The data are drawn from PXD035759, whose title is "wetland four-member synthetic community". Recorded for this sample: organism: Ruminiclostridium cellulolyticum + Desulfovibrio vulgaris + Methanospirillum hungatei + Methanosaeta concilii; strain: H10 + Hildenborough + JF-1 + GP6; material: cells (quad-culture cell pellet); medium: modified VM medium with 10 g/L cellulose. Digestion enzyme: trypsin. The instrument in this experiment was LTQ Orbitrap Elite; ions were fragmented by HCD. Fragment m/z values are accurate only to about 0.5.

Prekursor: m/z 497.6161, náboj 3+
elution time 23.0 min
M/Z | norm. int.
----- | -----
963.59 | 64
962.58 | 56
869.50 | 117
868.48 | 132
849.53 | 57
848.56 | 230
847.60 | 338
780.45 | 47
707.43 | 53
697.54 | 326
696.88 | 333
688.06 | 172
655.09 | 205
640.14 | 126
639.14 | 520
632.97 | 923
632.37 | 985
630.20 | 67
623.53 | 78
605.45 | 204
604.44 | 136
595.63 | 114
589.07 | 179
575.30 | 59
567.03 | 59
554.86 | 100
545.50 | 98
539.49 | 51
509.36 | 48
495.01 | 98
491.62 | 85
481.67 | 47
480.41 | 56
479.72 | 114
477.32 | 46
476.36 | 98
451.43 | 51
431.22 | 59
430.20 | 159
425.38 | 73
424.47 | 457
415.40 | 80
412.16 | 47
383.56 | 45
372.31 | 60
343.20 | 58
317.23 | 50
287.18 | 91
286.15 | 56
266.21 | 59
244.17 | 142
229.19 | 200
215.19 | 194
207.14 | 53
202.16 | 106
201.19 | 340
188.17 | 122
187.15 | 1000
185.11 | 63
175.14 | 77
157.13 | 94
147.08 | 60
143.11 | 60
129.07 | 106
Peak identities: 147.08 is y1 | 244.17 is y2 | 372.31 is y3 | 509.36 is y4 | 847.60 is y8 | 424.47 is y8^2+ | 962.58 is y9 | 567.03 is y11^2+ | 595.63 is y12^2+ | 639.14 is y13^2+ | 215.19 is b2 | 129.07 is y1-H2O | 604.44 is y5-H2O | 605.45 is y5-NH3 | 780.45 is b9-H2O | 187.15 is a2 | 848.56 is y8 isotope
Likeliest peptide: TLSGGLDPGALHKPK (0.99)
Mass error: +0.8 ppm
Share of listed intensity explained: 36%
Backbone bonds with an ion: 9 of 14
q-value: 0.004
From protein: Transcription termination factor Rho (rho, B8I1N0)
Location: 546-560
Protein's organism: Ruminiclostridium cellulolyticum
Measured neutral mass: 1489.826 Da